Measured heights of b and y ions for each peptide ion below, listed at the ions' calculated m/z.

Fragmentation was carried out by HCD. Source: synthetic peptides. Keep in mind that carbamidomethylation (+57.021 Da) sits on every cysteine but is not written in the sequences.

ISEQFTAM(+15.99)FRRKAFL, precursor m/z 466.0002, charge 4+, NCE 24
[132.102] 22 (y1)
[201.123] 17 (b2)
[330.166] 2 (b3)
[419.569] 6 (y10³⁺)
[458.225] 14 (b4)
[468.592] 8 (y11³⁺)
[511.278] 13 (y12³⁺)
[542.808] 4 (y8²⁺)
[554.292] 13 (y13³⁺)
[577.300] 22 (b14³⁺)
[578.326] 44 (y9²⁺)
[583.303] 100 (y14³⁺)
[605.293] 3 (b5)
[628.850] 79 (y10²⁺)
[702.384] 74 (y11²⁺)
[766.414] 67 (y12²⁺)
[830.935] 2 (y13²⁺)

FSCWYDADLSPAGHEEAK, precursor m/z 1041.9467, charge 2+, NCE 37
[147.113] 8 (y1)
[218.150] 15 (y2)
[235.108] 14 (b2)
[347.193] 6 (y3)
[395.138] 35 (b3)
[463.222] 3 (y9²⁺)
[476.235] 24 (y4)
[577.278] 3 (y11²⁺)
[581.218] 5 (b4)
[613.294] 31 (y5)
[670.315] 43 (y6)
[741.353] 14 (y7)
[838.405] 100 (y8)
[925.437] 41 (y9)
[1038.521] 21 (y10)
[1153.548] 16 (y11)
[1224.585] 14 (y12)
[1339.612] 16 (y13)
[1502.676] 11 (y14)

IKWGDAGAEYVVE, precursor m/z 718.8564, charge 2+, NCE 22
[148.060] 27 (y1)
[242.186] 14 (b2)
[247.129] 100 (y2)
[346.197] 7 (y3)
[428.266] 1 (b3)
[464.730] 2 (b9²⁺)
[509.261] 5 (y4)
[546.261] 21 (b10²⁺)
[595.796] 49 (b11²⁺)
[600.314] 6 (b5)
[638.303] 2 (y5)
[645.330] 33 (b12²⁺)
[671.351] 5 (b6)
[728.373] 2 (b7)
[799.410] 5 (b8)
[928.452] 11 (b9)
[1091.516] 25 (b10)
[1190.584] 76 (b11)
[1195.527] 8 (y11)
[1289.652] 11 (b12)

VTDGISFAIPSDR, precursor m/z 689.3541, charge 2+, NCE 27
[175.119] 6 (y1)
[201.123] 11 (b2)
[316.150] 3 (b3)
[373.172] 20 (b4)
[377.178] 2 (y3)
[474.231] 91 (y4)
[486.256] 14 (b5)
[573.288] 4 (b6)
[587.315] 21 (y5)
[639.820] 2 (y12²⁺)
[658.352] 29 (y6)
[720.356] 3 (b7)
[791.393] 7 (b8)
[805.420] 31 (y7)
[892.452] 100 (y8)
[904.477] 4 (b9)
[1005.536] 6 (y9)
[1062.558] 9 (y10)
[1177.585] 19 (y11)
[1278.632] 3 (y12)

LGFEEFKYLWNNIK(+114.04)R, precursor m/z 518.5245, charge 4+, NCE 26
[171.113] 13 (b2)
[175.119] 11 (y1)
[265.674] 3 (y3²⁺)
[318.181] 3 (b3)
[322.696] 7 (y4²⁺)
[379.717] 8 (y5²⁺)
[417.257] 100 (y2)
[447.224] 6 (b4)
[472.757] 12 (y6²⁺)
[499.277] 6 (y10³⁺)
[507.750] 3 (b8²⁺)
[530.341] 27 (y3)
[542.291] 3 (y11³⁺)
[564.292] 6 (b9²⁺)
[576.266] 7 (b5)
[634.328] 24 (y13³⁺)
[644.384] 28 (y4)
[653.336] 56 (y14³⁺)
[657.332] 6 (b10²⁺)
[674.878] 7 (y9²⁺)
[714.353] 18 (b11²⁺)
[723.335] 8 (b6)
[748.412] 12 (y10²⁺)
[758.427] 20 (y5)
[771.375] 21 (b12²⁺)
[812.933] 28 (y11²⁺)
[851.430] 3 (b7)
[877.455] 30 (y12²⁺)
[944.506] 6 (y6)
[1014.493] 18 (b8)
[1057.590] 3 (y7)
[1127.577] 12 (b9)

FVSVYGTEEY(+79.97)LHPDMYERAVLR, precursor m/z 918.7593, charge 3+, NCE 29
[175.119] 13 (y1)
[247.144] 52 (b2)
[334.176] 33 (b3)
[433.245] 7 (b4)
[519.282] 14 (y8²⁺)
[625.322] 38 (y10²⁺)
[693.851] 18 (y11²⁺)
[750.393] 13 (y12²⁺)
[871.908] 11 (y13²⁺)
[906.516] 4 (y7)
[936.429] 17 (y14²⁺)
[1000.950] 11 (y15²⁺)
[1037.556] 17 (y8)
[1051.474] 18 (y16²⁺)
[1079.985] 80 (y17²⁺)
[1161.517] 100 (y18²⁺)
[1211.051] 14 (y19²⁺)
[1249.636] 21 (y10)
[1254.567] 54 (y20²⁺)

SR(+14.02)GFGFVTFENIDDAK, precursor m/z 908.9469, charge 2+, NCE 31
[147.113] 50 (y1)
[218.150] 100 (y2)
[333.177] 48 (y3)
[448.204] 49 (y4)
[462.246] 5 (b4)
[507.264] 5 (b9²⁺)
[561.288] 19 (y5)
[571.785] 5 (b10²⁺)
[628.807] 6 (b11²⁺)
[666.336] 6 (b6)
[675.331] 28 (y6)
[685.349] 5 (b12²⁺)
[765.404] 51 (b7)
[800.376] 6 (b14²⁺)
[804.373] 15 (y7)
[866.452] 34 (b8)
[951.442] 15 (y8)
[1013.520] 30 (b9)
[1052.490] 19 (y9)
[1142.563] 61 (b10)
[1151.558] 7 (y10)
[1256.606] 44 (b11)
[1369.690] 29 (b12)
[1484.717] 43 (b13)
[1559.738] 5 (y14)
[1599.744] 87 (b14)
[1670.781] 23 (b15)

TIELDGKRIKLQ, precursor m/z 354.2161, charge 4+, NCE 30
[147.076] 55 (y1)
[215.139] 72 (b2)
[260.160] 17 (y2)
[281.524] 18 (y7³⁺)
[319.866] 4 (y8³⁺)
[329.224] 4 (y5²⁺)
[344.182] 6 (b3)
[388.255] 7 (y3)
[393.271] 9 (y6²⁺)
[421.782] 100 (y7²⁺)
[479.296] 91 (y8²⁺)
[535.838] 59 (y9²⁺)
[600.359] 41 (y10²⁺)
[657.441] 5 (y5)
[842.557] 10 (y7)
[957.584] 8 (y8)

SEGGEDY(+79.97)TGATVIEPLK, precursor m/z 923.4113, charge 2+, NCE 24
[147.113] 6 (y1)
[217.082] 6 (b2)
[331.125] 5 (b4)
[357.250] 96 (y3)
[460.167] 8 (b5)
[486.292] 65 (y4)
[575.194] 11 (b6)
[599.376] 39 (y5)
[698.445] 36 (y6)
[799.492] 47 (y7)
[815.374] 100 (y15²⁺)
[818.224] 18 (b7)
[870.529] 8 (y8)
[919.272] 6 (b8)
[927.551] 76 (y9)
[1028.599] 68 (y10)
[1047.330] 11 (b10)
[1271.628] 29 (y11)
[1360.530] 20 (b13)
[1386.655] 35 (y12)
[1489.573] 27 (b14)

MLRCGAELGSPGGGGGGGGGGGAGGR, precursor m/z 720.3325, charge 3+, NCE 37
[175.119] 13 (y1)
[201.120] 1 (b3²⁺)
[232.140] 3 (y2)
[245.132] 3 (b2)
[266.135] 2 (y7²⁺)
[289.162] 13 (y3)
[294.646] 1 (y8²⁺)
[323.157] 3 (y9²⁺)
[345.165] 3 (b6²⁺)
[351.668] 2 (y10²⁺)
[360.199] 6 (y4)
[380.178] 4 (y11²⁺)
[401.233] 12 (b3)
[408.689] 2 (y12²⁺)
[409.686] 6 (b7²⁺)
[417.220] 10 (y5)
[437.200] 3 (y13²⁺)
[465.710] 2 (y14²⁺)
[466.228] 5 (b8²⁺)
[474.242] 19 (y6)
[494.221] 4 (y15²⁺)
[494.739] 4 (b9²⁺)
[531.263] 27 (y7)
[538.255] 2 (b10²⁺)
[542.748] 100 (y16²⁺)
[561.264] 3 (b4)
[586.264] 4 (y17²⁺)
[588.285] 32 (y8)
[618.285] 3 (b5)
[645.306] 40 (y9)
[689.322] 16 (b6)
[702.328] 45 (y10)
[759.349] 43 (y11)
[786.356] 3 (b18²⁺)
[816.371] 46 (y12)
[818.365] 76 (b7)
[873.392] 39 (y13)
[930.414] 48 (y14)
[931.449] 33 (b8)
[957.933] 4 (y24²⁺)
[964.429] 1 (b24²⁺)
[987.435] 100 (y15)
[988.470] 59 (b9)
[1014.475] 3 (y25²⁺)
[1075.502] 50 (b10)
[1084.488] 59 (y16)
[1171.520] 3 (y17)
[1172.555] 3 (b11)
[1228.541] 7 (y18)
[1229.577] 6 (b12)
[1286.598] 3 (b13)
[1343.620] 1 (b14)
[1457.662] 1 (b16)